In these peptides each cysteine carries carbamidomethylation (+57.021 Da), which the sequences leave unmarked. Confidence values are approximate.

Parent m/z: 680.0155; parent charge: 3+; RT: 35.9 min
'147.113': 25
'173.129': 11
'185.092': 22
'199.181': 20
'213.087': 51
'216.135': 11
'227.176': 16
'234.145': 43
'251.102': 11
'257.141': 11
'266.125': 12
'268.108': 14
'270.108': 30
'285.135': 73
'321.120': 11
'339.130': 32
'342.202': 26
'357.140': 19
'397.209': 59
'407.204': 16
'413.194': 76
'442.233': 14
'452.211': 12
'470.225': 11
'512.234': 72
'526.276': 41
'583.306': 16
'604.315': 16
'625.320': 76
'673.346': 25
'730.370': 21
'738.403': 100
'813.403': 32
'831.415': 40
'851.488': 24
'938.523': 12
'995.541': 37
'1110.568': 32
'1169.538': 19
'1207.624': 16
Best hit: FHQLFGTPDGSILIDYSK 99%
Theoretical neutral mass: 2037.0207 Da; Error: +1.9 ppm; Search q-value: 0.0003; From protein: Glucose-6-phosphate isomerase (M513_06373, A0A085M671); Location: 191-208; Species: Trichuris suis
Ion assignments: 147.113: y1 +K | 234.145: y2 +S | 397.209: y3 +Y | 512.234: y4 +D | 625.320: y5 +I | 738.403: y6 +L | 851.488: y7 +I | 938.523: y8 +S | 995.541: y9 +G | 1110.568: y10 +D | 1207.624: y11 +P | 604.315: y11(2+) | 285.135: b2 +FH | 413.194: b3 +Q | 526.276: b4 +L | 673.346: b5 +F | 730.370: b6 +G | 831.415: b7 +T | 216.135: y2-H2O | 813.403: b7-H2O | 407.204: b7-H2O(2+) | 1169.538: b11-H2O | 257.141: a2 | 185.092: internal-PD-CO | 199.181: internal-IL-CO | 213.087: internal-PD | 227.176: internal-IL | 251.102: internal-YS | 266.125: internal-HQ | 270.108: internal-PDG | 342.202: internal-LID | 357.140: internal-PDGS | 470.225: internal-PDGSI | 583.306: internal-PDGSIL

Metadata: Sample organism: Trichuris suis. The digestion used trypsin. These spectra were measured on Q Exactive.